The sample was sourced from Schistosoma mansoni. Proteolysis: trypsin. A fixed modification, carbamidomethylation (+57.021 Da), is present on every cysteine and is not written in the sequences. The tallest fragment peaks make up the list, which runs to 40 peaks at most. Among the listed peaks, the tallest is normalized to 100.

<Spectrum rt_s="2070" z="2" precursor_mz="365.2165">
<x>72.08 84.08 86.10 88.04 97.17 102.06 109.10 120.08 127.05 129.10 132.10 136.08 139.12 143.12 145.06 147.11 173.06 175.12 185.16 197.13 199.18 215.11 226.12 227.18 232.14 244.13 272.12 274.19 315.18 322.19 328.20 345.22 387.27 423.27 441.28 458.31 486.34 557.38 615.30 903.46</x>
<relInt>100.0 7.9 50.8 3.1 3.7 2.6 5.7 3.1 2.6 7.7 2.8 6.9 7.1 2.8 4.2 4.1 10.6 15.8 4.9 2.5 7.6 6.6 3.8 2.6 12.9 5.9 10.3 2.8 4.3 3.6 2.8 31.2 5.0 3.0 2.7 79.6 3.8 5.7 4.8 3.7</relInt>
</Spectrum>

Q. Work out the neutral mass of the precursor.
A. Take the m/z, subtract 1.00728, multiply what remains by 2, and you get 728.418 Da.

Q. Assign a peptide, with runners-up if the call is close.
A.
  DGVLIGR 99%

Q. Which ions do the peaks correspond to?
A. y1 +R 175.12, y2 +G 232.14, y3 +I 345.22, y4 +L 458.31, y5 +V 557.38, b2 +DG 173.06, b3 +V 272.12, y2-NH3 215.11, y3-NH3 328.20, y4-NH3 441.28, a1 88.04, a2 145.06, a3 244.13, internal LI-CO 199.18, internal LI 227.18, Imm-V 72.08, Imm-L/I 86.10

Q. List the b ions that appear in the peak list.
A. b2 and b3.

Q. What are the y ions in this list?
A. y1, y2, y3, y4 and y5.

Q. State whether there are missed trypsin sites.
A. The peptide contains none.